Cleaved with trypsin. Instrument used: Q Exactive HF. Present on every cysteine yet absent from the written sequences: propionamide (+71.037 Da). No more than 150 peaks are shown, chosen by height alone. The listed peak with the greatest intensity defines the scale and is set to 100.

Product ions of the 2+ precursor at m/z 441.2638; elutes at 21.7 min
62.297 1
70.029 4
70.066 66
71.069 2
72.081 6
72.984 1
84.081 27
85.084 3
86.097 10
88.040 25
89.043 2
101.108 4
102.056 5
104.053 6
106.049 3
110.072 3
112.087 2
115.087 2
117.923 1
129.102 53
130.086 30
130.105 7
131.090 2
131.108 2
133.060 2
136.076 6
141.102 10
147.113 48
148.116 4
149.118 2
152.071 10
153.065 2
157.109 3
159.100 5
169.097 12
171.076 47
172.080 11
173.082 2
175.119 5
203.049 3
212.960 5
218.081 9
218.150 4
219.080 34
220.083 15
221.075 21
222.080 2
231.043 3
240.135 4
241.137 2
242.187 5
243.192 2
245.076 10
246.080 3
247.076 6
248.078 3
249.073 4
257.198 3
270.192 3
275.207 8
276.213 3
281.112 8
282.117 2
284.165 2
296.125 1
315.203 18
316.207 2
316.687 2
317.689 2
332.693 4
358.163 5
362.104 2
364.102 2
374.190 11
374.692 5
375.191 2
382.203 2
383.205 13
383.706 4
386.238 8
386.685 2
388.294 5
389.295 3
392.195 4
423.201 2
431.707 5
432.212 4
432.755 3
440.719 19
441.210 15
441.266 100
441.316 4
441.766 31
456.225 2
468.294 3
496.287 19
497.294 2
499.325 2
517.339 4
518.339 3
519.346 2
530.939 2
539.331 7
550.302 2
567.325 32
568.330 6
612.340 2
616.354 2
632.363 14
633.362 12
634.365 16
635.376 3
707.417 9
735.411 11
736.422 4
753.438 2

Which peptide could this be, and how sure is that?
RLPEAPAK
Chance of being right: 99%

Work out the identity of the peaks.
70.066 → P immonium
71.069 → P immonium 13C
84.081 → K-NH3 immonium
85.084 → K-NH3 immonium 13C
86.097 → L/I immonium
101.108 → K immonium
102.056 → E immonium
112.087 → R-NH3 immonium
129.102 → y_1-H2O
130.086 → y_1-NH3
130.105 → y_1-H2O 13C
131.090 → y_1-NH3 13C
131.108 → y_1-H2O 13C2
147.113 → y_1
148.116 → y_1 13C
218.150 → y_2
240.135 → b_4-NH3++
270.192 → b_2
284.165 → b_5++
315.203 → y_3
316.207 → y_3 13C
332.693 → b_6++
386.238 → y_4
432.755 → precursor-NH3++
441.266 → precursor++
441.766 → precursor++ 13C
468.294 → a_4
496.287 → b_4
497.294 → b_4 13C
539.331 → a_5
550.302 → b_5-NH3
567.325 → b_5
568.330 → b_5 13C
612.340 → y_6
707.417 → a_7
735.411 → b_7

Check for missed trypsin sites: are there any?
The count is 1, after R1.

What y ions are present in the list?
y1, y2, y3, y4 and y6.

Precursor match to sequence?
The deviation from the calculated m/z of 441.2638 is 0.0 ppm.

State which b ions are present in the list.
b2, b4, b5, b6 and b7.